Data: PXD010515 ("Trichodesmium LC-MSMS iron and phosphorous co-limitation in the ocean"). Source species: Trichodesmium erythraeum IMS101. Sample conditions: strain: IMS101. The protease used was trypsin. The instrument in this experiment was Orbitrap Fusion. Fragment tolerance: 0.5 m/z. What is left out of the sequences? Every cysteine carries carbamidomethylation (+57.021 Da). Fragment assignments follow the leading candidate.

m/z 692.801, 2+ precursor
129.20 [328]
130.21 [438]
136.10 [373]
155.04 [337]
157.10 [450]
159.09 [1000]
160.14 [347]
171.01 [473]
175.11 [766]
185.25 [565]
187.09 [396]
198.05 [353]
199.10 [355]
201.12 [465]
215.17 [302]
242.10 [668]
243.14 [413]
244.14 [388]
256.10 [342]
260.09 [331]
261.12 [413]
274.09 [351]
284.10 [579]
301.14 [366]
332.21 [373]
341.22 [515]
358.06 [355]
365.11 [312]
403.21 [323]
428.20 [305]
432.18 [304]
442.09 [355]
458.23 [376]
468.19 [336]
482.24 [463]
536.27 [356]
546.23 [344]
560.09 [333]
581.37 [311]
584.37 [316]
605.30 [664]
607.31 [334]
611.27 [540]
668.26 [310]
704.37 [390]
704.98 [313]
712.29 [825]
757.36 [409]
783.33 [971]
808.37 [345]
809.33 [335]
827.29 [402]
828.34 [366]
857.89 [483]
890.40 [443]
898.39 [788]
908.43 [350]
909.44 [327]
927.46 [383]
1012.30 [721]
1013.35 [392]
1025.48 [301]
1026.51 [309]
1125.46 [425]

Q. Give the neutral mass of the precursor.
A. That works out to 1383.587 Da: (m/z − 1.00728) × 2.

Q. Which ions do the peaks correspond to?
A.
y1 175.11
y3 482.24
y4 611.27
y5 712.29
y6 783.33
y7 898.39
y8 1012.30
b2 187.09
y1-H2O 157.10
y8 M+1 1013.35

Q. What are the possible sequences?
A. VSWNDATEFCR
How sure: 99%

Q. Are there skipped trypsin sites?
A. No missed cleavages.

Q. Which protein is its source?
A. Serine/threonine protein kinase (Tery_0463, Q119A3), residues 472 to 482 (other genes whose proteins hold it: 2).

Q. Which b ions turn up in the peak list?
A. b2.

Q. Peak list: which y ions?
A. y1, y3, y4, y5, y6, y7 and y8.